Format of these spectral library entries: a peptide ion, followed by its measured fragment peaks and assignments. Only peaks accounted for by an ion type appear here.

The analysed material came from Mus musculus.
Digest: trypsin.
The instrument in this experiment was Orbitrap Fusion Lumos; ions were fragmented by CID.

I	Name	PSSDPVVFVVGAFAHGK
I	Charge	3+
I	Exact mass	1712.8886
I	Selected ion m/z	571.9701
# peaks
(387.150 | 38.2) [b4]
(393.716 | 31.0) [y8^2]
(443.250 | 17.0) [y9^2]
(559.298 | 27.0) [y5]
(565.965 | 16.8) [parent-H2O^3]
(583.271 | 21.9) [b6]
(630.334 | 35.4) [y6]
(664.377 | 72.1) [y13^2]
(682.341 | 58.8) [b7]
(687.357 | 100.0) [y7]
(755.885 | 39.6) [b15^2]
(765.407 | 72.5) [y15^2]
(786.426 | 84.9) [y8]
(808.923 | 75.0) [y16^2]
(829.407 | 61.5) [b8]
(928.475 | 55.6) [b9]
Certainty: confident, 99%

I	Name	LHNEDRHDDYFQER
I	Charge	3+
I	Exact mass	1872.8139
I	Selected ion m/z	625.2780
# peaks
(251.150 | 11.6) [b2]
(509.228 | 4.3) [b8^2]
(566.742 | 11.2) [b9^2]
(587.584 | 43.3) [y13^3]
(609.262 | 4.3) [b5]
(633.287 | 10.5) [y9^2]
(690.800 | 7.6) [y10^2]
(742.351 | 18.3) [y5]
(755.321 | 8.9) [y11^2]
(803.336 | 4.5) [y12-H2O^2]
(803.832 | 7.1) [y12-NH3^2]
(812.342 | 100.0) [y12^2]
(850.359 | 4.3) [b13^2]
(857.378 | 9.1) [y6]
Certainty: confident, 99%

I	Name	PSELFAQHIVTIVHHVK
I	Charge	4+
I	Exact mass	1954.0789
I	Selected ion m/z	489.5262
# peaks
(383.240 | 28.2) [y3]
(394.908 | 35.1) [y10^3]
(455.724 | 37.0) [b8^2]
(466.787 | 27.7) [y8^2]
(473.258 | 49.6) [internal-VHHV]
(485.024 | 24.7) [parent-H2O^4]
(510.296 | 58.6) [y13^3]
(510.630 | 60.2) [y13^3 iso1]
(512.266 | 34.4) [b9^2]
(520.299 | 76.5) [y4]
(523.329 | 38.5) [y9^2]
(547.991 | 74.1) [y14^3]
(548.325 | 84.7) [y14^3 iso1]
(570.641 | 26.3) [b15^3]
(570.976 | 31.6) [b15^3 iso1]
(591.004 | 36.4) [y15^3]
(591.339 | 60.8) [y15^3 iso1]
(591.859 | 63.9) [y10^2]
(603.320 | 65.1) [b11-H2O^2]
(603.664 | 24.4) [b16^3]
(603.998 | 39.6) [b16^3 iso1]
(612.324 | 56.3) [b11^2]
(619.366 | 52.7) [y5]
(620.016 | 56.8) [y16^3]
(620.351 | 100.0) [y16^3 iso1]
(659.860 | 40.3) [b12-H2O^2]
(691.407 | 38.5) [y12^2]
(764.940 | 46.2) [y13^2]
(765.441 | 52.4) [y13^2 iso1]
(821.482 | 21.9) [y14^2]
Certainty: confident, 99%

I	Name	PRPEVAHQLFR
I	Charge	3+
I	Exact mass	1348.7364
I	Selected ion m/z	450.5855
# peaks
(322.187 | 13.5) [y2]
(350.698 | 48.4) [y5^2]
(386.217 | 11.1) [y6^2]
(394.214 | 51.2) [b7^2]
(435.271 | 46.8) [y3]
(435.750 | 19.3) [y7^2]
(444.908 | 70.0) [parent-NH3^3]
(445.243 | 71.3) [parent-NH3^3 iso1]
(458.243 | 32.8) [b8^2]
(480.256 | 22.4) [b4]
(514.785 | 13.0) [b9^2]
(548.798 | 24.2) [y9^2]
(563.329 | 100.0) [y4]
(579.323 | 18.5) [b5]
(588.319 | 9.7) [b10^2]
(650.361 | 78.7) [b6]
(700.388 | 19.7) [y5]
(787.419 | 9.6) [b7]
Certainty: confident, 99%